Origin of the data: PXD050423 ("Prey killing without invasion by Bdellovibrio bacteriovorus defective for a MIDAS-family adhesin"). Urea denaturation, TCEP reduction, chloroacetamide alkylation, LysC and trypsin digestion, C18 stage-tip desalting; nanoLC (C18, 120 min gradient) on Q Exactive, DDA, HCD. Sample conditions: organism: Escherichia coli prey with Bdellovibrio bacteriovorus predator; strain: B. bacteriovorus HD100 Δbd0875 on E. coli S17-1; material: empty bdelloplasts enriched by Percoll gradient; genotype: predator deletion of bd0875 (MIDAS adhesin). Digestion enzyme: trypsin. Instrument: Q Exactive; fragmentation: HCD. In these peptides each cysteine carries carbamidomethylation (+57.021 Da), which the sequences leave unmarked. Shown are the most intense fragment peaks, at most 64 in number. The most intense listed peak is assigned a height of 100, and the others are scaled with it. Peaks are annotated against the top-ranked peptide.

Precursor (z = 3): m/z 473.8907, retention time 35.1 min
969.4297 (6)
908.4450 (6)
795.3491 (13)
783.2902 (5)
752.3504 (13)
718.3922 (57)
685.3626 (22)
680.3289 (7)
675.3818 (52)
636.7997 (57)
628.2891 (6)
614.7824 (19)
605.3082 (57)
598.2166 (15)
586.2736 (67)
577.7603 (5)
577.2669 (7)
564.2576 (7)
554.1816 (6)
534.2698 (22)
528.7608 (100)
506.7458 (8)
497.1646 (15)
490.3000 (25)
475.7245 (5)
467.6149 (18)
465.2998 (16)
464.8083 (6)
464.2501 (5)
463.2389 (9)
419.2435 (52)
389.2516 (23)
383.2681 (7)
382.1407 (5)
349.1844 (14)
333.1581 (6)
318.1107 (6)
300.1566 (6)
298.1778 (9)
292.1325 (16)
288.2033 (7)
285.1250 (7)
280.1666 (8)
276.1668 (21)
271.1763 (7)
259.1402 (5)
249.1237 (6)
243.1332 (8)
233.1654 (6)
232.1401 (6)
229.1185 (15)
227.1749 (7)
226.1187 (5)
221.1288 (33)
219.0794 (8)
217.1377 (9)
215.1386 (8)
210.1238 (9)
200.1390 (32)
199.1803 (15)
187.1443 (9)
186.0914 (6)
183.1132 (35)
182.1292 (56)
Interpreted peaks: a2 = 221.1288 | b2 = 249.1237 | y2-NH3 = 259.1402 | y2 = 276.1668 | internal MID(na) = 382.1407 | y3 = 389.2516 | y8²⁺ = 463.2389 | y4 = 490.3000 | y9²⁺ = 528.7608 | y10-H2O²⁺ = 577.2669 | y10-NH3²⁺ = 577.7603 | y10²⁺ = 586.2736 | y11-NH3²⁺ = 628.2891 | y11²⁺ = 636.7997 | y6 = 675.3818 | y8-NH3 = 908.4450
Peptide: FTDMIDGQTITR and a sodium ion in place of a proton (+21.982 Da), position not fixed by the fragments
Confidence in the match: 90%
Could also be: none
Precursor neutral mass: 1418.650 Da